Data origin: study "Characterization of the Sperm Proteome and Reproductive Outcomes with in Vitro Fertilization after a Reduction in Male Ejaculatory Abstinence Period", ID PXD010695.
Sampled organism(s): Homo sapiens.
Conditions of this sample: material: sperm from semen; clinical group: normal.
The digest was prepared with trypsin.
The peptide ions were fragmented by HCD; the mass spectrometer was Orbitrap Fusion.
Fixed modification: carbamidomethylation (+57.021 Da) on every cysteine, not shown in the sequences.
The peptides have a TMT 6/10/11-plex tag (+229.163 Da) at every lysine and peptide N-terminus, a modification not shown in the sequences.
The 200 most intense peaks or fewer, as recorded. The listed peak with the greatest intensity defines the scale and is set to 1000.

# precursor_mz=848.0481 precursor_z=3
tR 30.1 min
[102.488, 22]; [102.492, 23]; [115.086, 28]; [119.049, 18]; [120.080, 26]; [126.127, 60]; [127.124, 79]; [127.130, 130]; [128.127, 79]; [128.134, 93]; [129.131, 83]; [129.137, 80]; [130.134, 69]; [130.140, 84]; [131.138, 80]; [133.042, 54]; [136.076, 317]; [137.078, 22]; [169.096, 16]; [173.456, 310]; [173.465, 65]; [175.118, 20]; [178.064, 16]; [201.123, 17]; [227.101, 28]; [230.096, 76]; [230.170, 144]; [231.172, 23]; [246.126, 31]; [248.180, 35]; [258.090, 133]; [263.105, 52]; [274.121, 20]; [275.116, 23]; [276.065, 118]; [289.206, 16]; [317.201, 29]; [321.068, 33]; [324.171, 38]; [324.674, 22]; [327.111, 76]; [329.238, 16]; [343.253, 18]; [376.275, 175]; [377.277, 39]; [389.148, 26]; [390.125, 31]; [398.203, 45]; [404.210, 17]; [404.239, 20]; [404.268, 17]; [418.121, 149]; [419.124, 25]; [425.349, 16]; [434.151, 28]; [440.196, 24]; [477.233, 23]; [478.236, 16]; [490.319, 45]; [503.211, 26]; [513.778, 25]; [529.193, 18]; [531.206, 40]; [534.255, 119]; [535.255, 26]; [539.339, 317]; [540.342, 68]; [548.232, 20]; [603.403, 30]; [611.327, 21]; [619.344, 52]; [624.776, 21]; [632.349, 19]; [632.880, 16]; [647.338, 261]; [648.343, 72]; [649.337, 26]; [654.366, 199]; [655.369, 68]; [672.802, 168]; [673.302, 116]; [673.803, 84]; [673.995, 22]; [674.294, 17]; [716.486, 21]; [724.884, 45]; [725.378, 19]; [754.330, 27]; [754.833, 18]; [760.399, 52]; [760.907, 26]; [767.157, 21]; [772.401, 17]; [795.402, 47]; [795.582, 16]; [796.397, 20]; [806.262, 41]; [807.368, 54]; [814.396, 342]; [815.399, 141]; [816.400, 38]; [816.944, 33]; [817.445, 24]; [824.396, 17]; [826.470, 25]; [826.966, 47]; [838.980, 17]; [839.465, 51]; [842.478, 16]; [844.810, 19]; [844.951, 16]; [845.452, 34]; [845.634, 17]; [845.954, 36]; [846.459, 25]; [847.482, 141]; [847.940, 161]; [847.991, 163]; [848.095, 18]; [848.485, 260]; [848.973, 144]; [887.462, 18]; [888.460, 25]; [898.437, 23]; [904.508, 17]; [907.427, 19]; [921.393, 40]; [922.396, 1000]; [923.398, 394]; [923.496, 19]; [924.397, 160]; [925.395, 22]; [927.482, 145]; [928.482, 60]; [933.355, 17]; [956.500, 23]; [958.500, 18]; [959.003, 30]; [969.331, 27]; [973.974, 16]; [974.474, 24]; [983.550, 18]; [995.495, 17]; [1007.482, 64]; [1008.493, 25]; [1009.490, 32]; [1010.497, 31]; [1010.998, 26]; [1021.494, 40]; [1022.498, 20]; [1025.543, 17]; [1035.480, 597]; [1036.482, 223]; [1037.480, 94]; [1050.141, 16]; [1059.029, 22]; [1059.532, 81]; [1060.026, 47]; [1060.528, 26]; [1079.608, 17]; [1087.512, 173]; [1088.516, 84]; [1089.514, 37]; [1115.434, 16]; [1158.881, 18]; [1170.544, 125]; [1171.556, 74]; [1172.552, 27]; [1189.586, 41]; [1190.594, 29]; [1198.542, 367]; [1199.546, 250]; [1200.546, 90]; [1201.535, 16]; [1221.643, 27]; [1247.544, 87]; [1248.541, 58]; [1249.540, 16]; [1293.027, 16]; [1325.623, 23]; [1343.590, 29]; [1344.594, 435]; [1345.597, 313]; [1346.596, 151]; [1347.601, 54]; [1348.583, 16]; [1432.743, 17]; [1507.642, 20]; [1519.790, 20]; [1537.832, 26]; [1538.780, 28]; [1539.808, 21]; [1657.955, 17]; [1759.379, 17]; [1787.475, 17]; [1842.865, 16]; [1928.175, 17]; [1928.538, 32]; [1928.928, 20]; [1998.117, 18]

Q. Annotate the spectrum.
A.
| m/z | ion |
|---|---|
| 376.275 | y1 |
| 539.339 | y2 |
| 654.366 | y3 |
| 814.396 | y4 |
| 927.482 | y5 |
| 1087.512 | y6 |
| 1247.544 | y7 |
| 1344.594 | y8 |
| 672.802 | y8^2+ |
| 754.330 | y9^2+ |
| 317.201 | b1 |
| 477.233 | b2 |
| 534.255 | b3 |
| 647.338 | b4 |
| 807.368 | b5 |
| 922.396 | b6 |
| 1035.480 | b7 |
| 1198.542 | b8 |
| 289.206 | a1 |
| 619.344 | a4 |
| 1007.482 | a7 |
| 1170.544 | a8 |
| 230.096 | internal-PC-CO |
| 246.126 | internal-LC-CO |
| 258.090 | internal-PC |
| 274.121 | internal-LC |
| 276.065 | internal-CD |
| 321.068 | internal-CC |
| 389.148 | internal-LCD |
| 418.121 | internal-PCC |
| 434.151 | internal-CCL |
| 531.206 | internal-PCCL |
| 806.262 | internal-PCCLCD |
| 133.042 | immonium C(cam) |
| 136.076 | immonium Y |
| 230.170 | intact tag |
| 126.127 | tag reporter |
| 127.124 | tag reporter |
| 127.130 | tag reporter |
| 128.127 | tag reporter |
| 128.134 | tag reporter |
| 129.131 | tag reporter |
| 129.137 | tag reporter |
| 130.134 | tag reporter |
| 130.140 | tag reporter |
| 131.138 | tag reporter |
| 137.078 | immonium Y iso1 |
| 231.172 | intact tag iso1 |
| 377.277 | y1 iso1 |
| 419.124 | internal-PCC iso1 |
| 535.255 | b3 iso1 |
| 540.342 | y2 iso1 |
| 648.343 | b4 iso1 |
| 655.369 | y3 iso1 |
| 673.302 | y8^2+ iso1 |
| 673.803 | y8^2+ iso2 |
| 754.833 | y9^2+ iso1 |
| 815.399 | y4 iso1 |
| 816.400 | y4 iso2 |
| 923.398 | b6 iso1 |
| 924.397 | b6 iso2 |
| 925.395 | b6 iso3 |
| 928.482 | y5 iso1 |
| 1008.493 | a7 iso1 |
| 1036.482 | b7 iso1 |
| 1037.480 | b7 iso2 |
| 1088.516 | y6 iso1 |
| 1089.514 | y6 iso2 |
| 1171.556 | a8 iso1 |
| 1172.552 | a8 iso2 |
| 1199.546 | b8 iso1 |
| 1200.546 | b8 iso2 |
| 1248.541 | y7 iso1 |
| 1249.540 | y7 iso2 |
| 1345.597 | y8 iso1 |
| 1346.596 | y8 iso2 |
| 1347.601 | y8 iso3 |

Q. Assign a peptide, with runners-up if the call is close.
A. SCGLCDLYPCCLCDYK
How sure: almost certain, 99%

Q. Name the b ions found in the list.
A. b1, b2, b3, b4, b5, b6, b7 and b8.